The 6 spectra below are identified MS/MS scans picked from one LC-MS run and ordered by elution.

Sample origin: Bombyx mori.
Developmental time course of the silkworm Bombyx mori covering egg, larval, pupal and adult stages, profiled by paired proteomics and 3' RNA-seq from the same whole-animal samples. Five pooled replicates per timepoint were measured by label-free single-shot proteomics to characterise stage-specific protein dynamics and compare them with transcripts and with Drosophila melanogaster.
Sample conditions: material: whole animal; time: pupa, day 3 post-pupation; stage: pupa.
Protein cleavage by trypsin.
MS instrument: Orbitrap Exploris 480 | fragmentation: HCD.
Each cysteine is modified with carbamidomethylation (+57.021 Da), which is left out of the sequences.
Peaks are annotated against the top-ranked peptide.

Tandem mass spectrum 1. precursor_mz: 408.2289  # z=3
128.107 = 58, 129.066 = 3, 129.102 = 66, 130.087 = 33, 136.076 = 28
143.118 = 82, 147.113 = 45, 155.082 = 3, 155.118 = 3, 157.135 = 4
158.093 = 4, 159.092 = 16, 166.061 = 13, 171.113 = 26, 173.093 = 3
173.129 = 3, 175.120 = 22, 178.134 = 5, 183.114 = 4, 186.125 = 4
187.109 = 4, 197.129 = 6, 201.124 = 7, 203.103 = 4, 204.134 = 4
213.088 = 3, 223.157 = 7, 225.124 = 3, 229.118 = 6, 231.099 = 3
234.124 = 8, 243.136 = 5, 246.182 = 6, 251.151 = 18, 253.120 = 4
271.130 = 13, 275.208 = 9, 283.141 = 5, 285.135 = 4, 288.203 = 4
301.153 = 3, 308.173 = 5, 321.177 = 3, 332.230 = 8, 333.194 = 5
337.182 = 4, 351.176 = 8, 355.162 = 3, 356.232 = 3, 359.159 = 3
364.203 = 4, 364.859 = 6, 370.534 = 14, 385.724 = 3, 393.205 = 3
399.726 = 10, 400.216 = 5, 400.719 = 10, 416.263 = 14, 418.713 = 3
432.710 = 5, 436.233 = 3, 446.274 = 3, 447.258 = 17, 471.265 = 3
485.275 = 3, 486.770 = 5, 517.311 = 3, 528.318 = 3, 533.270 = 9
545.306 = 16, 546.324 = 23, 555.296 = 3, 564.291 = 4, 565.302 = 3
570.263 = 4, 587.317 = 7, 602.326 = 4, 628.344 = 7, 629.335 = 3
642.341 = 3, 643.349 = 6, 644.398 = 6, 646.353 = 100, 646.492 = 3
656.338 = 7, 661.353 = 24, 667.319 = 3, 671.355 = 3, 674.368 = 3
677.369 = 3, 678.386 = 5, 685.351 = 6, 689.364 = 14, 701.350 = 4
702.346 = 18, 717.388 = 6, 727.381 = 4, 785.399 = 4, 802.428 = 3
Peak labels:
- 129.102: y1-H2O
- 147.113: y1
- 130.087: y1-NH3
- 136.076: Y immonium
- 251.151: b2
- 370.534: y9^3
- 223.157: a2
- 246.182: y2
- 308.173: b3
- 486.770: y8^2
- 785.399: y6-NH3
- 393.205: y6-NH3^2
- 677.369: b6
- 555.296: y9^2
- 674.368: y5
- 802.428: y6
Plausible peptides:
1. LHGLQQHYVK (confidence 99%)
Bond coverage: 8 of 9; Protein's organism: Bombyx mori; Residues the ladder does not order: H7-Y8
Probable second peptide in the scan: VAEAALSR, charge 2, m/z 408.73; its peaks: b2 171.113, y1 175.120, y4 446.274, y5 517.311, y6 646.353, y7 717.388

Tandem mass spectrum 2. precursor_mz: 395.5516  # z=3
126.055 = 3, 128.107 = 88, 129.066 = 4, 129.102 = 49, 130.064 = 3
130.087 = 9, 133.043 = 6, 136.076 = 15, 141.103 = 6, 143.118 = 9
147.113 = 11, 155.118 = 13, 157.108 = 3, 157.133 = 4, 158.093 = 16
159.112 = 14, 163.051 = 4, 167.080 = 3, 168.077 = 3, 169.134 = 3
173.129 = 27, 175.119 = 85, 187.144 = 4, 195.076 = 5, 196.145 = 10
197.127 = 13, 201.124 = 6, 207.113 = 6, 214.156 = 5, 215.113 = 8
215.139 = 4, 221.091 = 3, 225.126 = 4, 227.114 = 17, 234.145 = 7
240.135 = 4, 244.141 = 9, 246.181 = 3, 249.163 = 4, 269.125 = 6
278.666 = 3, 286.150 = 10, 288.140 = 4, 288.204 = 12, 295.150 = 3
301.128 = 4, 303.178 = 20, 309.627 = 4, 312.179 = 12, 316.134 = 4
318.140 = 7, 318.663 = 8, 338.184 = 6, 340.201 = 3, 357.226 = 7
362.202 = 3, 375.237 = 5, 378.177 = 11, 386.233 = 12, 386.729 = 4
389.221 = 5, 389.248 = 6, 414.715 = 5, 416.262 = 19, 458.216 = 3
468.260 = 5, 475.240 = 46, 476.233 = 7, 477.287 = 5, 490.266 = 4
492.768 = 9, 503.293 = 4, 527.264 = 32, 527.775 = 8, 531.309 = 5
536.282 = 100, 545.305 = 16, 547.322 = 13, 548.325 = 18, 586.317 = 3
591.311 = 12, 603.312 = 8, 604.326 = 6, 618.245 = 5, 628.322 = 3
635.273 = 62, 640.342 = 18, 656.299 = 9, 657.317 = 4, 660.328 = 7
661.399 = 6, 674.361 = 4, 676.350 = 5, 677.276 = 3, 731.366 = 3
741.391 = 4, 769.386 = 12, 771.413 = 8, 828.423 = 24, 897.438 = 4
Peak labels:
- 536.282: y9^2
- 175.119: y1
- 173.129: a2
- 828.423: y7
- 303.178: y2
- 416.262: y3
- 640.342: b6
- 158.093: y1-NH3
- 545.305: y4
- 769.386: b7
- 286.150: y2-NH3
- 492.768: y8^2
- 660.328: y5
- 357.226: b3
- 201.124: b2
- 414.715: y7^2
- 741.391: a7
- 731.366: y6
- 340.201: b3-NH3
- 157.108: y1-H2O
Plausible peptides:
1. LSRPADELQR (confidence 99%)
Bond coverage: 9 of 9; Residues the ladder does not order: none

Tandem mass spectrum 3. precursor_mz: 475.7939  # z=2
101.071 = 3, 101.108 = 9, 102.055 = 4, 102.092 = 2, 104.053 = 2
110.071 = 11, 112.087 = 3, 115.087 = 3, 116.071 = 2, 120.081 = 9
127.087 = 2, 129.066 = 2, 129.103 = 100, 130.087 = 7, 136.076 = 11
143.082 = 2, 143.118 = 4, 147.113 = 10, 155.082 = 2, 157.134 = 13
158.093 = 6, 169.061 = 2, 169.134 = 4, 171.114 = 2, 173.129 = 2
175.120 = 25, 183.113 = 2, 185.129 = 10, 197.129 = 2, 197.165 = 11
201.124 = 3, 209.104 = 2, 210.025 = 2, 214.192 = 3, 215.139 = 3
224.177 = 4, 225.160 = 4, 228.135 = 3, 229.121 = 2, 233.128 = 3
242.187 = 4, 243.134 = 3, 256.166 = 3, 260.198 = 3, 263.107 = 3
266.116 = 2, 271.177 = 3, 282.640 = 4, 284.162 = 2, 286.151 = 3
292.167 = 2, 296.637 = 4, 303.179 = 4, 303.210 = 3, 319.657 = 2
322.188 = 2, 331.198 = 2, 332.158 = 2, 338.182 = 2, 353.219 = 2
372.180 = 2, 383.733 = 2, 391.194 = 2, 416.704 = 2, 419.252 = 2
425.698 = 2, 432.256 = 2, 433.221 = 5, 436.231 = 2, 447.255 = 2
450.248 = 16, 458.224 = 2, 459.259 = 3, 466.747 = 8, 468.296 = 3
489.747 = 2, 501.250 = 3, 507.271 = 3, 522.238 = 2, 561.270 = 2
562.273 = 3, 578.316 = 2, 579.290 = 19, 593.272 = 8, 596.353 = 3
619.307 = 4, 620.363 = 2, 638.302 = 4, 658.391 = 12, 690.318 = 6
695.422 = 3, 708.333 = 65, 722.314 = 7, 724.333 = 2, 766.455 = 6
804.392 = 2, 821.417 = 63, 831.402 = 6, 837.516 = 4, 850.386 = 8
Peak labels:
- 129.103: y1-H2O
- 157.134: a2
- 110.071: H immonium
- 185.129: b2
- 147.113: y1
- 101.108: K immonium
- 130.087: y1-NH3
- 766.455: y7
- 695.422: y6
- 468.296: y4
- 101.071: Q immonium
- 596.353: y5
- 256.166: b3
- 260.198: y2
- 383.733: y7^2
- 419.252: y8^2
Plausible peptides:
1. LAAVQHALK (confidence 90%)
Bond coverage: 7 of 8; Residues the ladder does not order: H6-A7
Probable second peptide in the scan: KLEEFGAR, charge 2, m/z 475.26; its peaks: y1 175.120, b2 242.187, y3 303.179, y4 450.248, y5 579.290, y6 708.333, y7 821.417

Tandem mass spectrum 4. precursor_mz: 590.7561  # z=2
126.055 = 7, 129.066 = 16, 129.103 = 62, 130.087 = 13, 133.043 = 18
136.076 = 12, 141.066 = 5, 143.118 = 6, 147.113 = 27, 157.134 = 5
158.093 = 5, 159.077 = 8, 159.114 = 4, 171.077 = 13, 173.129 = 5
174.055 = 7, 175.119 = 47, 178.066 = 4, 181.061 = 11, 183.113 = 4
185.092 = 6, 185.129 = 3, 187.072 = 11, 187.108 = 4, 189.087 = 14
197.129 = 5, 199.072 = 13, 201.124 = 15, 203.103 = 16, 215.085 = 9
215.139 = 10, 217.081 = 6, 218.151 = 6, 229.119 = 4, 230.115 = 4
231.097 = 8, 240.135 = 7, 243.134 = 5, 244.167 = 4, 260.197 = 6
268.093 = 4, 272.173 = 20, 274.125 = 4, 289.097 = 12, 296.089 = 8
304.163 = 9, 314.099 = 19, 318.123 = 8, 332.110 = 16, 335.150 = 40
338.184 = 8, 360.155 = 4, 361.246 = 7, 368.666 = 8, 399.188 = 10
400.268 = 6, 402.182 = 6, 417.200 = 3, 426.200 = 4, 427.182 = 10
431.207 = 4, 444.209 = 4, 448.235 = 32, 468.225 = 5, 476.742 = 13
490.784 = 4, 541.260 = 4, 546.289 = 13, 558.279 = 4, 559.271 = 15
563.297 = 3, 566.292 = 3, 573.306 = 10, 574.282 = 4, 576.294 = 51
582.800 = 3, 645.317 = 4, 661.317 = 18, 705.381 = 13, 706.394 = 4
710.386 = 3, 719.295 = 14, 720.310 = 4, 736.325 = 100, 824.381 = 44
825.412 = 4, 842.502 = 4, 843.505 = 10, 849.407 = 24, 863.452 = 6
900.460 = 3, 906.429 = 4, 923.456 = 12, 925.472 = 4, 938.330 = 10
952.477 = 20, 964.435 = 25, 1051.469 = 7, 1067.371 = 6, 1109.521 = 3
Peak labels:
- 736.325: y5
- 576.294: y4
- 175.119: y1
- 335.150: y2
- 448.235: y3
- 964.435: y7
- 849.407: y6
- 314.099: b3-H2O
- 133.043: C(cam) immonium
- 332.110: b3
- 559.271: y4-NH3
- 189.087: a2
- 719.295: y5-NH3
- 199.072: b2-H2O
- 427.182: b4-H2O
- 368.666: y5^2
- 318.123: y2-NH3
- 1051.469: y8
- 217.081: b2
- 402.182: internal LCQ
- 158.093: y1-NH3
- 431.207: y3-NH3
- 558.279: y4-H2O
- 360.155: y5-NH3^2
Plausible peptides:
1. ESDLCQICR (confidence 99%)
Bond coverage: 8 of 8; Protein's organism: Bombyx mori; Residues the ladder does not order: none

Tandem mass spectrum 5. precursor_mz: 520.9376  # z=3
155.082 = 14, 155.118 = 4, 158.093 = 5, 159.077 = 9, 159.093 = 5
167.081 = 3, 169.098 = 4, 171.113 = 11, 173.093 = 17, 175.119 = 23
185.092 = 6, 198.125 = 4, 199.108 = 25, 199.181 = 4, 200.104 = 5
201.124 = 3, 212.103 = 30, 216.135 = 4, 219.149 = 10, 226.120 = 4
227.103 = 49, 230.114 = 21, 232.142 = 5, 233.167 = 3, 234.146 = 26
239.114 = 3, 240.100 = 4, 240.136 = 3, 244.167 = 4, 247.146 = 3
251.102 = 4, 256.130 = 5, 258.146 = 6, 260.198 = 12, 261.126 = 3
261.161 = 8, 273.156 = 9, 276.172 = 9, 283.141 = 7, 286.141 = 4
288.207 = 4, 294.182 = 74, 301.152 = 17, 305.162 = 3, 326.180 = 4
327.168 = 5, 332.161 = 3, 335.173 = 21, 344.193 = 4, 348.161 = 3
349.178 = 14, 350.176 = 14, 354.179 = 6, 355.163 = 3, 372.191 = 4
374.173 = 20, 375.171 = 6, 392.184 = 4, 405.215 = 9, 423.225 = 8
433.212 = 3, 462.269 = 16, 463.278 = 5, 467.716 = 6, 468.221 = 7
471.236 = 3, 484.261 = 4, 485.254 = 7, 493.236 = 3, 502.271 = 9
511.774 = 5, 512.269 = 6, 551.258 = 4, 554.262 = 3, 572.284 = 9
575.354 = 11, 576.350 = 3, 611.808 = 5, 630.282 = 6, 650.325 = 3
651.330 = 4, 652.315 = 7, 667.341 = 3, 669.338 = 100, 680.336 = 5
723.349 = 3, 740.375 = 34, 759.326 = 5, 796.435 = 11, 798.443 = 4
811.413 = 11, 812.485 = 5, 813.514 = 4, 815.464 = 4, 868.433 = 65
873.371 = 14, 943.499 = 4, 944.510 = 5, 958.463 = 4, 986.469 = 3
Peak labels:
- 175.119: y1
- 462.269: y4
- 349.178: y3
- 873.371: b7
- 575.354: y5
- 630.282: b5
- 158.093: y1-NH3
- 759.326: b6
- 958.463: a8
- 986.469: b8
- 650.325: b11^2
- 332.161: y3-NH3
Plausible peptides:
1. RQDTEENIIISSR (confidence 90%)
Bond coverage: 8 of 12; Residues the ladder does not order: R1-E5
Probable second peptide in the scan: ATGAAPSYFR, charge 2, m/z 520.76; its peaks: b2 173.093, b3 230.114, b4 301.152, b5 372.191, y3 485.254, y4 572.284, y5 669.338, y6 740.375, y7 811.413, y8 868.433

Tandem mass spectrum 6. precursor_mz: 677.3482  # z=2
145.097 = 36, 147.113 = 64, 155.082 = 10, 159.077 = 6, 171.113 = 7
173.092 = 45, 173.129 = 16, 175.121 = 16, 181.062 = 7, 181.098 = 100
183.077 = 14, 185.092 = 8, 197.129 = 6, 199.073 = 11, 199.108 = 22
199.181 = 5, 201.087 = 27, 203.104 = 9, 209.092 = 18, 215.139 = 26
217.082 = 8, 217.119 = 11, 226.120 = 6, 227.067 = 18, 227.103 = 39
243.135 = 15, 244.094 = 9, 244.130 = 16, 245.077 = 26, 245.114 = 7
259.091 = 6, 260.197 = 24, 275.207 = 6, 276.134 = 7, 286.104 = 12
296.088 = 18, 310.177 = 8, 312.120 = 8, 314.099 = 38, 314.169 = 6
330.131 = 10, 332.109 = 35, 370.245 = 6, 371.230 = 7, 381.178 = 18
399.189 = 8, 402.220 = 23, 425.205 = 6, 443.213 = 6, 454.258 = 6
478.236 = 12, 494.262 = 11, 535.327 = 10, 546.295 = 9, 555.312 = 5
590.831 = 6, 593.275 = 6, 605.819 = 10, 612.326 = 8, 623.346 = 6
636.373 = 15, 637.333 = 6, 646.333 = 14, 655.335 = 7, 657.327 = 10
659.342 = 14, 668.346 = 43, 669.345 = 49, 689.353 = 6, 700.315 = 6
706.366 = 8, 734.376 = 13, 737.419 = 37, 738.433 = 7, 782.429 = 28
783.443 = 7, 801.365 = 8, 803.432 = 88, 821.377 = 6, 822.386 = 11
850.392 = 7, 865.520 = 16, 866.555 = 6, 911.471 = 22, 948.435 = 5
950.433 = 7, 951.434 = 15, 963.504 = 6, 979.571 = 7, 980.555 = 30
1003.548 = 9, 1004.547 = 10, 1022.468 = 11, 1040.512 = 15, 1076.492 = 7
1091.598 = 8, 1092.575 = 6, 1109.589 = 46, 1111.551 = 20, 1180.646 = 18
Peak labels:
- 669.345: y7
- 668.346: precursor-H2O^2
- 782.429: y8
- 215.139: a2
- 911.471: y9
- 1111.551: y11
- 175.121: y1
- 1040.512: y10
- 243.135: b2
- 612.326: y6
- 314.169: b3
- 454.258: y4
- 443.213: b4
- 425.205: b4-H2O
Plausible peptides:
1. ELAEELGSAAHAR (confidence 90%)
Bond coverage: 8 of 12; Protein's organism: Bombyx mori; Residues the ladder does not order: E1-L2, S8-A9, A10-A12